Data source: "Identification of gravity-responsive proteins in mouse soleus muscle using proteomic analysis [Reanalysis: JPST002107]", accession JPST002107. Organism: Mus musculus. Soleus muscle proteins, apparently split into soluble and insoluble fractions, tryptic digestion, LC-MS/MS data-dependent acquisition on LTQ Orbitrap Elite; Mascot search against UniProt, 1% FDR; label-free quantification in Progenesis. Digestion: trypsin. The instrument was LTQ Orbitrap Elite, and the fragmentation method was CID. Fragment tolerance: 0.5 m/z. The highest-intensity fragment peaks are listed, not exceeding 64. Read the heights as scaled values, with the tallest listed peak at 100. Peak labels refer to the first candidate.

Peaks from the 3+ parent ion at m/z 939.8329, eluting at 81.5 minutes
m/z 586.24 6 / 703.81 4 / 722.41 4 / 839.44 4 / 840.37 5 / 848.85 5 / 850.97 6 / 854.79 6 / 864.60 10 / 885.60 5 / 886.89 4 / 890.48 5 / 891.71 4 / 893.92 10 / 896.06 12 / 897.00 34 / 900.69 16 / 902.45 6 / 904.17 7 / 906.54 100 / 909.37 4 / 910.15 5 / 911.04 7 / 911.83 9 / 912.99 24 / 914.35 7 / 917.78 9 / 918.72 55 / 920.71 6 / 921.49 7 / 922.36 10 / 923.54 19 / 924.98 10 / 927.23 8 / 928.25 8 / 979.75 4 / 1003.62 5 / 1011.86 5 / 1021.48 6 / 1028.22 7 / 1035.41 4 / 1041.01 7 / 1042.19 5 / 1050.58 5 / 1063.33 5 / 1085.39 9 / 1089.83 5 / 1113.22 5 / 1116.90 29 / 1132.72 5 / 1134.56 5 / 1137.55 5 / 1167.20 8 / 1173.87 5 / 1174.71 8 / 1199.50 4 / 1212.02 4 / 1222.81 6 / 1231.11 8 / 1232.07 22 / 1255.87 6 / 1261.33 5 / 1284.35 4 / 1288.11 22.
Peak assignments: y6 722.41 | y9 +AEK 1050.58 | y22++ 1232.07 | b5 586.24 | b22++ 1231.11 | b23++ +I 1288.11 | y20++ or b20++ 1116.90
Putative peptide: LNKDDPIGNINLAM[Oxidation]EIAEKHLDIPK (0.90)
Mods: oxidation on M14 | Molecular formula: C123H205N33O40S | Calculated mass: 2816.4742 Da | From protein: Alpha-actinin-2 (Actn2, Q9JI91) | Neutral mass: 2816.477 Da | Residues the ladder does not order: L1-K3, P6-I16, A17-K19, H20-D22, P24-K25